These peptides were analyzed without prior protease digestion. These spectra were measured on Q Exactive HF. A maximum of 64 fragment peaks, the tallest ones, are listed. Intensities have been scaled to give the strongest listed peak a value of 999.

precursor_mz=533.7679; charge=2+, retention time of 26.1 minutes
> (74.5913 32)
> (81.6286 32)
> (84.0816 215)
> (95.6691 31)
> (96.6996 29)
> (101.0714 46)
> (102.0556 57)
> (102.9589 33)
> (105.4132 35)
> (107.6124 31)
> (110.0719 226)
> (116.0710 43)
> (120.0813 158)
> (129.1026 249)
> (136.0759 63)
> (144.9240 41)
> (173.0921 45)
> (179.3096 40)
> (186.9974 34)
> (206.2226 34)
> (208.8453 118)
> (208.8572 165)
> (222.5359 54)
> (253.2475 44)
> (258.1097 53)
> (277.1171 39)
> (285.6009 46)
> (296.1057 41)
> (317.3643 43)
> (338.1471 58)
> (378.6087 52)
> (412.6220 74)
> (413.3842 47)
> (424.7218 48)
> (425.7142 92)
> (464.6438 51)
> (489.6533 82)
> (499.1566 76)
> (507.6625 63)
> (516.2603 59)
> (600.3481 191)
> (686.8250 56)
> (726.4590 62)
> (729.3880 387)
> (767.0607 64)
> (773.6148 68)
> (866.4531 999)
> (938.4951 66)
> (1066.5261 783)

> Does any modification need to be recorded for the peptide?
No, none.

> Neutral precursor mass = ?
Using (m/z − 1.00728) × 2, the mass is 1065.521 Da.

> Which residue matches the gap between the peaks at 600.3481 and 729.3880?
Taking the difference yields 129.0399, in agreement with glutamate (E), residue mass 129.0426.

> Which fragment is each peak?
102.0556 [imm. E]; 110.0719 [imm. H]; 116.0710 [y1]; 173.0921 [a2]; 338.1471 [b3]; 424.7218 [y7-H2O²⁺]; 425.7142 [b7²⁺]; 600.3481 [y5]; 729.3880 [y6]; 866.4531 [y7]; 1066.5261 [parent]

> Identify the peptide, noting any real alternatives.
AEHENLRTP
Est. probability: 99%